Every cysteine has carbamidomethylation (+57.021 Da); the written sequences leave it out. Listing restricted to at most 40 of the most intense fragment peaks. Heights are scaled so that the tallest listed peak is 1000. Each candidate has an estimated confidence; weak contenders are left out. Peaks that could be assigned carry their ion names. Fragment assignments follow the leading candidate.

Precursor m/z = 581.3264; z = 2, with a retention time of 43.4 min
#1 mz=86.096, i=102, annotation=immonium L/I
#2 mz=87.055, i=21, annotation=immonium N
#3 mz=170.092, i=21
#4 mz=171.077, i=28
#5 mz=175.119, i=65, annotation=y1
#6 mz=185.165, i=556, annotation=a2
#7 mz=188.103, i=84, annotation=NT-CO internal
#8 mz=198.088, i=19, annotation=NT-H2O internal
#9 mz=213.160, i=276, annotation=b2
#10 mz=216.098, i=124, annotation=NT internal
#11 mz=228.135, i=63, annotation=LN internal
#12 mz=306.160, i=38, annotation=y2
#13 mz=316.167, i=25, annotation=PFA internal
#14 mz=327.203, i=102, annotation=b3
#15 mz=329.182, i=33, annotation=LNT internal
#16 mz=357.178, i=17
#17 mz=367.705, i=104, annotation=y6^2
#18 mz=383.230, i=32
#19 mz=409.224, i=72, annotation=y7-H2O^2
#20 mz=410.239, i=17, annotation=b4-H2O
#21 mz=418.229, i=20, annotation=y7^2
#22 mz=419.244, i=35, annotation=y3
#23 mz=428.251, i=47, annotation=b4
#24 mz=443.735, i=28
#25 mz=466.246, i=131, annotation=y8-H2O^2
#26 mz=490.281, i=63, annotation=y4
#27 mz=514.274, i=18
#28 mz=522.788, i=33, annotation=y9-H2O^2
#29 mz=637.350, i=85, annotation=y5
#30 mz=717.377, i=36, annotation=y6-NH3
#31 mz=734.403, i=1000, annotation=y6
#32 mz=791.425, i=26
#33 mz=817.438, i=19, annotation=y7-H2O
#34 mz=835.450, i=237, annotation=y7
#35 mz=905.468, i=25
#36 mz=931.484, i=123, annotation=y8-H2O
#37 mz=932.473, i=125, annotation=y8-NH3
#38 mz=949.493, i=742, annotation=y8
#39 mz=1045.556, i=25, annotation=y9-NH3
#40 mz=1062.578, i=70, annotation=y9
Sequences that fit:
* VLNTPFALMR	99%
PTMs: none; Elemental formula: C53H88N14O13S; Monoisotopic mass: 1160.6376 Da; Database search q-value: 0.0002; Specificity: one end was not made by the enzyme; Order not fixed by the main ion series: none

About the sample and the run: Species of origin: Prevotella intermedia ATCC 25611 = DSM 20706. Enzyme used for proteolysis: trypsin. Instrument = Orbitrap Fusion Lumos.